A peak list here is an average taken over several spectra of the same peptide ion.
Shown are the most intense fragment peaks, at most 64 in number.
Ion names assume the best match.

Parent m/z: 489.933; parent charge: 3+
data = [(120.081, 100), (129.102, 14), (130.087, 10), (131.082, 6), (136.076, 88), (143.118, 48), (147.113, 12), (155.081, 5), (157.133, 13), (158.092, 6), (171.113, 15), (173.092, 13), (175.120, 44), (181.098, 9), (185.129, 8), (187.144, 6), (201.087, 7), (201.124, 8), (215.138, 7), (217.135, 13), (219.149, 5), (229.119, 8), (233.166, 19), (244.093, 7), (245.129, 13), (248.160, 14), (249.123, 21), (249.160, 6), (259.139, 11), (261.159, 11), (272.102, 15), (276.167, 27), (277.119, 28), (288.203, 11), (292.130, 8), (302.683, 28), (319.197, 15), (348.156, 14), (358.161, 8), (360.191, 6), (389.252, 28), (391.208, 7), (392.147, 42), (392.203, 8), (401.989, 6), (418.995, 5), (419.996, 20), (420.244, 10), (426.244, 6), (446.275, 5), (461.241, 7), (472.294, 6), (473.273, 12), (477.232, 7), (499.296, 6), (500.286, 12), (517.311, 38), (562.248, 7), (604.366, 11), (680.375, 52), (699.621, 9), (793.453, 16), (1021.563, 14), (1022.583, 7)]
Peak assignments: [(175.12, "y1"), (288.20, "y2"), (389.25, "y3"), (517.31, "y4"), (680.38, "y5"), (793.45, "y6"), (1021.56, "y8"), (171.11, "b2"), (562.25, "b5"), (158.09, "y1-NH3"), (499.30, "y4-H2O"), (500.29, "y4-NH3"), (143.12, "a2"), (187.14, "internal TI-CO"), (201.12, "internal DL-CO"), (215.14, "internal TI"), (229.12, "internal DL"), (249.12, "internal FE-CO"), (277.12, "internal FE"), (292.13, "internal YQ"), (358.16, "internal EDL"), (392.15, "internal FED"), (120.08, "Imm-F"), (136.08, "Imm-Y"), (1022.58, "y8 isotope")]
Ranked matches:
  AVFEDLLYQTIR (0.99)
Modified residues: none
Chemical formula: C68H106N16O20
Intensity explained: 60%
Protein: Flagellar basal-body rod protein FlgG (flgG, P0ABX5)
Taxon: Escherichia coli

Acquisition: The biological material was derived from Escherichia coli. Fragmentation used: HCD.